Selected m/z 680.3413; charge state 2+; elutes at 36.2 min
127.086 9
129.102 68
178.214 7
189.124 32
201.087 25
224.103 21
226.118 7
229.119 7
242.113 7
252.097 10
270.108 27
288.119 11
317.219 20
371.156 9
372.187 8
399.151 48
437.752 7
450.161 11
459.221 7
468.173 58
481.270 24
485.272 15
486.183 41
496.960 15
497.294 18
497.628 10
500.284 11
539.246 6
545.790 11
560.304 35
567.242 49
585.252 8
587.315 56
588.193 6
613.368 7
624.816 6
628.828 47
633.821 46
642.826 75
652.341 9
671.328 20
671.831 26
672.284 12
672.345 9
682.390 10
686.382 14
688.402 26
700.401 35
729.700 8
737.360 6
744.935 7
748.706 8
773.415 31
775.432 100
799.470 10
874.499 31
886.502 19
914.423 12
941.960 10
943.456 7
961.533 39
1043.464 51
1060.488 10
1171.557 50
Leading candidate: [Gln->pyro-Glu]-QSAESVSKGGEKLG (0.99)
Mods: cyclisation to pyroglutamate on the N-terminus; Chemical formula: C56H94N16O23; Organism: Homo sapiens; Precursor neutral mass: 1358.668 Da; Order not fixed by the main ion series: Q1-A3
Assigned peaks: 775.43 y8; 642.83 b13^2; 468.17 b5-18; 1043.46 b11; 1171.56 b12; 567.24 b6-18; 399.15 b4; 633.82 b13-18^2; 486.18 b5; 961.53 y10; 560.30 y6; 189.12 y2; 874.50 y9; 270.11 b3; 688.40 y7; 671.83 parent-17^2; 201.09 internal AE; 481.27 y10^2; 317.22 y3; 485.27 y5-18; 672.28 b7; 914.42 b10; 545.79 y11^2; 288.12 internal SAE; 252.10 b3-18; 371.16 a4; 585.25 b6; 372.19 internal KGGE; 242.11 a3; 437.75 y9^2

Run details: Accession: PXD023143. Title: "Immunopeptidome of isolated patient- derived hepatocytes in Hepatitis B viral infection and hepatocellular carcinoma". The analysed material came from Homo sapiens. Sample conditions: extract: HLA-I bound peptides (immunoprecipitation). These peptides were analyzed without prior protease digestion. Spectra were recorded on Orbitrap Fusion Lumos using HCD fragmentation.